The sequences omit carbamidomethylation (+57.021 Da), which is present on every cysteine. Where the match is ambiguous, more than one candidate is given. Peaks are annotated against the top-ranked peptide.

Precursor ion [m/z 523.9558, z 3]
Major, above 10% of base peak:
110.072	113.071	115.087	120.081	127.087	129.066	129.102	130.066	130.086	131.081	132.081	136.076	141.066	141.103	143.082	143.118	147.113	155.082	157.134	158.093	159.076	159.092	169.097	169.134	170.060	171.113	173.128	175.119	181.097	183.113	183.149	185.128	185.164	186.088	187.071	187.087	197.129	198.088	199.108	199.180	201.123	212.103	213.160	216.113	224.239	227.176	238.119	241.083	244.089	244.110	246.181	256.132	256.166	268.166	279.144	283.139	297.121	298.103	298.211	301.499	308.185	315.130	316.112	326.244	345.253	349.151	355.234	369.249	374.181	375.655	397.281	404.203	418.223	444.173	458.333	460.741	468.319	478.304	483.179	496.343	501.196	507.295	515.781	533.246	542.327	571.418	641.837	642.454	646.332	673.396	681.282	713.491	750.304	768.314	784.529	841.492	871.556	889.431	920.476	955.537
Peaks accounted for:
b2: 129.07
y1-H2O: 129.10
y1-NH3: 130.09
y1: 147.11
a3: 158.09
y3++: 173.13
b3: 186.09
y2: 246.18
internal AAI: 256.17
b4-H2O: 297.12
internal GEE-H2O: 298.10
internal AIL: 298.21
b4: 315.13
internal GEE: 316.11
internal ILV: 326.24
y3: 345.25
internal AAIL: 369.25
internal AILV: 397.28
b5: 444.17
y4: 458.33
b6-H2O: 483.18
b6: 501.20
y5: 571.42
y6: 642.45
b8-H2O: 681.28
y7: 713.49
b9-H2O: 768.31
y8: 784.53
y9: 871.56
Sequence: AGGEEGPTSAAAILVVK
ID confidence: 0.99
Mods: none
Molecular formula: C68H116N18O24
Calculated monoisotopic mass: 1568.8410 Da
Mass error: +2.9 ppm
Bonds covered: 14 of 16
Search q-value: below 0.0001
Neutral mass: 1568.846 Da

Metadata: The sample was obtained from Streptomyces peucetius subsp. caesius. The protease used was trypsin. Recorded with HCD fragmentation (instrument: Q Exactive HF).